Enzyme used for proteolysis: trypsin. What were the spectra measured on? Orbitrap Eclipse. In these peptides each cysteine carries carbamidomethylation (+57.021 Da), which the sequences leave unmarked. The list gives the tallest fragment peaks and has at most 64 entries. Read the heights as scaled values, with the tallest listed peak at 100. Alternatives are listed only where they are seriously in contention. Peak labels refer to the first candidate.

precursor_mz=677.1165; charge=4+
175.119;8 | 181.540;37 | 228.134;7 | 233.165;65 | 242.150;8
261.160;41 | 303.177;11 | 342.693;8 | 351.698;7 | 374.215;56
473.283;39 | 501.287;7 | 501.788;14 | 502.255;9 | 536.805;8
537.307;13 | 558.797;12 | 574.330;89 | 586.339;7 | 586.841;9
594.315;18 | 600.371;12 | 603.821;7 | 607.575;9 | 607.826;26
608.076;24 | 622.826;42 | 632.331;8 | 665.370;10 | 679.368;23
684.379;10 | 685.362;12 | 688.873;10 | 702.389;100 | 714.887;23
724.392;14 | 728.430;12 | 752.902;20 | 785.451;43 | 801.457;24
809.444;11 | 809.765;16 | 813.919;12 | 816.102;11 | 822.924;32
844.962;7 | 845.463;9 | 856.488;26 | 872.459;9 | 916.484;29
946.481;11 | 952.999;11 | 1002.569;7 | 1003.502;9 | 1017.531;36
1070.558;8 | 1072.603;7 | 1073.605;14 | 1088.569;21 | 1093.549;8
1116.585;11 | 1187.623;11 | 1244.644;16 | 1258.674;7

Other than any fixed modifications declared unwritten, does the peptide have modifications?
Nope.

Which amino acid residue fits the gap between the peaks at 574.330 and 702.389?
The separation is 128.059, consistent with glutamine (Q) at residue mass 128.059.

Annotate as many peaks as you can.
y1 175.12 | y2 303.18 | y3 374.22 | y4 473.28 | y5 574.33 | y6 702.39 | y6^2 351.70 | y7 801.46 | y8 916.48 | y9 1017.53 | y10 1088.57 | y12 1258.67 | b2 261.16 | b9 1093.55 | b10^2 603.82 | b11^2 632.33 | b12^2 688.87 | b13^2 724.39 | b14^2 752.90 | b15^2 809.44 | b16^2 844.96 | b18^2 953.00 | y6-H2O 684.38 | y6-NH3 685.36 | y6-H2O^2 342.69 | y10-H2O 1070.56 | a2 233.17 | int. VQ 228.13 | int. GLA 242.15 | b16^2 13C 845.46

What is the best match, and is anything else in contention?
IFPMGDRLYIGLAGLATDVQTVAQR
Confidence: secure

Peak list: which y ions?
y1, y2, y3, y4, y5, y6, y7, y8, y9, y10 and y12.

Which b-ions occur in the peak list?
b2, b9, b10, b11, b12, b13, b14, b15, b16 and b18.

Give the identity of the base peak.
That's y6 at m/z 702.389, in other words the last 6 residues (QTVAQR), charge 1+.

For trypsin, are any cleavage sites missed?
1, namely after R7.